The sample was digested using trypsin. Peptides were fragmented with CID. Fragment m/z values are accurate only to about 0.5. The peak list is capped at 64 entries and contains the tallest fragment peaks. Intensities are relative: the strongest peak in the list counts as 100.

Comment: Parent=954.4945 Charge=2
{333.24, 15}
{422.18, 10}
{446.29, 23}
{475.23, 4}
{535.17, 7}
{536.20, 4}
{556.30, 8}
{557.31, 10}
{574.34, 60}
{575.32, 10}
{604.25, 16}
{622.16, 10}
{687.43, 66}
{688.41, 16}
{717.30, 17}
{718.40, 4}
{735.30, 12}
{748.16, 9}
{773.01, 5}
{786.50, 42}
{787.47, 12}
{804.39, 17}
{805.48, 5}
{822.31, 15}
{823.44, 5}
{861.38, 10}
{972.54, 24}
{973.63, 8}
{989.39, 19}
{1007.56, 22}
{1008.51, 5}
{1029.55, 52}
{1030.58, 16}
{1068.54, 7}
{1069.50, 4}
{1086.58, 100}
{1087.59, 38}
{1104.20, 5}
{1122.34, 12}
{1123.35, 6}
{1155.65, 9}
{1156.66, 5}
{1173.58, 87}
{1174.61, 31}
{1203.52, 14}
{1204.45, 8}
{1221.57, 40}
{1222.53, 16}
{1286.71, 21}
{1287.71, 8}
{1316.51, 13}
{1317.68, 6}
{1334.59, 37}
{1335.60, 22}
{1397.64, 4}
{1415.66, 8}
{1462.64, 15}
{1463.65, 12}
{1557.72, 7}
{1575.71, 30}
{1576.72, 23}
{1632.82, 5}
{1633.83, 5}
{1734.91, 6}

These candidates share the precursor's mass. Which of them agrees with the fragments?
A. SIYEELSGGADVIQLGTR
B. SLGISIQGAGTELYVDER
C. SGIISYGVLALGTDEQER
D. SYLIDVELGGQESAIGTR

(A)
Match counts for b and y ions: 22 for A, 0 for B, 1 for C and 9 for D.

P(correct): 0.99
Annotated peaks: 333.24 = y3 | 446.29 = y4 | 574.34 = y5 | 687.43 = y6 | 786.50 = y7 | 972.54 = y9 | 1029.55 = y10 | 1086.58 = y11 | 1173.58 = y12 | 1286.71 = y13 | 1415.66 = y14 | 773.01 = y15^2 | 622.16 = b5 | 735.30 = b6 | 822.31 = b7 | 1007.56 = b10 | 1221.57 = b12 | 1334.59 = b13 | 1462.64 = b14 | 1575.71 = b15 | 1632.82 = b16 | 556.30 = y5-H2O | 557.31 = y5-NH3 | 1068.54 = y11-H2O | 1155.65 = y12-H2O | 1397.64 = y14-H2O | 475.23 = b4-H2O | 604.25 = b5-H2O | 717.30 = b6-H2O | 804.39 = b7-H2O | 861.38 = b8-H2O | 989.39 = b10-H2O | 1203.52 = b12-H2O | 1557.72 = b15-H2O | 575.32 = y5 iso1 | 688.41 = y6 iso1 | 718.40 = b6-H2O iso1 | 787.47 = y7 iso1 | 805.48 = b7-H2O iso1 | 823.44 = b7 iso1 | 973.63 = y9 iso1 | 1008.51 = b10 iso1 | 1030.58 = y10 iso1 | 1087.59 = y11 iso1 | 1174.61 = y12 iso1 | 1204.45 = b12-H2O iso1 | 1222.53 = b12 iso1 | 1287.71 = y13 iso1 | 1335.60 = b13 iso1 | 1463.65 = b14 iso1 | 1576.72 = b15 iso1 | 1633.83 = b16 iso1